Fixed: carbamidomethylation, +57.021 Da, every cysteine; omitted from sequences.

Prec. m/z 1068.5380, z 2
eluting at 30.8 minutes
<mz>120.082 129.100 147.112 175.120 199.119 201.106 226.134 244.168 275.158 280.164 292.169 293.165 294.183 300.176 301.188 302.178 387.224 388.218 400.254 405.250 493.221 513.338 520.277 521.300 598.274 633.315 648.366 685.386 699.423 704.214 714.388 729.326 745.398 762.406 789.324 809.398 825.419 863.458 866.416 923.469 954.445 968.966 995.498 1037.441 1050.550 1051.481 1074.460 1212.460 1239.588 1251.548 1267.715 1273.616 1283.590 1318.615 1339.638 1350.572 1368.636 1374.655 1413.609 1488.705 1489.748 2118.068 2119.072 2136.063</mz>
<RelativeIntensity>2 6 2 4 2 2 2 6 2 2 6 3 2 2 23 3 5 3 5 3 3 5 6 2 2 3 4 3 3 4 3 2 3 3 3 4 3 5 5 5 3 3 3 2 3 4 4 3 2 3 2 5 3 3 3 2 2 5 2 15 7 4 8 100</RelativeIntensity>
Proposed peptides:
  YKLDKNTNCNWWLVGPK - almost certain
Error: -0.4 ppm; Intensity explained: 64%; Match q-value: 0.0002; Taxon: Cucumis melo; Stretches of unproven order: Y1-K2, N8-W11
Annotated peaks:
| m/z | ion |
|---|---|
| 129.10 | y1-H2O |
| 147.11 | y1 |
| 244.17 | y2 |
| 292.17 | b2 |
| 301.19 | y3 |
| 388.22 | b3-NH3 |
| 400.25 | y4 |
| 405.25 | b3 |
| 513.34 | y5 |
| 520.28 | b4 |
| 648.37 | b5 |
| 699.42 | y6 |
| 745.40 | b6-NH3 |
| 762.41 | b6 |
| 863.46 | b7 |
| 866.42 | y14++ |
| 995.50 | b16++ |
| 1273.62 | y10 |
| 1374.66 | y11 |
| 1488.71 | y12 |
| 2136.06 | prec |

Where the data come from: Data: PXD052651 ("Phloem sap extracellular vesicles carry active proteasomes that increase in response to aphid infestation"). Organism: Cucumis melo var. momordica. The study characterises the proteome of extracellular vesicles isolated from melon phloem sap and asks how it changes in response to aphid infestation. Vesicle samples from aphid-infested and non-infested plants were analysed; each run holds two pooled samples, with two runs per condition. Phloem sap EVs purified, processed by automated SP3 on carboxylate magnetic beads, trypsin digested; nanoLC C18 60 min gradient on TripleTOF 6600plus, data-dependent acquisition. Experimental condition: material: phloem sap extracellular vesicles. The proteins underwent trypsin digestion. Spectra were acquired on TripleTOF 5600.